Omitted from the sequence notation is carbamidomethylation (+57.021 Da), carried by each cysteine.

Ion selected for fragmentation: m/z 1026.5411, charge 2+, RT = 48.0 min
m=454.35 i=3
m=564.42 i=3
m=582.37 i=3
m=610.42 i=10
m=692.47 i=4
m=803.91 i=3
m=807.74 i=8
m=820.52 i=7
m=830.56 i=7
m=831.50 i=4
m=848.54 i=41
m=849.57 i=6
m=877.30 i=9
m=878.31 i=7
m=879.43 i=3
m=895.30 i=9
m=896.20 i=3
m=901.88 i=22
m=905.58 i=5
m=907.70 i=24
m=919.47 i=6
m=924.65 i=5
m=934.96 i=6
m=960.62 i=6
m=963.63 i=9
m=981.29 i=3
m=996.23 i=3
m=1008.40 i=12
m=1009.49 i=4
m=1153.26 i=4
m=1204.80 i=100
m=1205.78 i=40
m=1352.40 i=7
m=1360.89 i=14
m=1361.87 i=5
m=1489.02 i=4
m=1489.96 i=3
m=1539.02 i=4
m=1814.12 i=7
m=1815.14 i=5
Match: THPDLQGVPGMFVNTVALR
Certainty: fairly confident
Mods: none | Precursor mass error: +2.6 ppm | Share of listed intensity explained: 62% | Bonds covered: 4 of 18 | Protein's organism: Bacillus subtilis | Neutral mass: 2051.068 Da | Order not fixed by the main ion series: T1-H2, P3-L5, G7-V8, P9-R19
Peak assignments:
b(5)	564.42
b(6)	692.47
a(8)	820.52
b(8)-H2O	830.56
b(8)	848.54
b(8) isotope	849.57
y(17)^2	907.70
y(11)	1204.80
y(11) isotope	1205.78
y(13)	1360.89
y(14)	1489.02
y(14) isotope	1489.96
y(17)	1814.12
y(17) isotope	1815.14

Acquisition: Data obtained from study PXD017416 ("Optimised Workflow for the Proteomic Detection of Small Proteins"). Species sampled: Bacillus subtilis subsp. subtilis str. 168. Experimental condition: strain: 168 trp+; material: cells (intracellular proteins); extract: Arg-C digest; method: LTQ Orbitrap Elite, CID. These are CID spectra. Expect fragment mass errors of up to 0.5 m/z.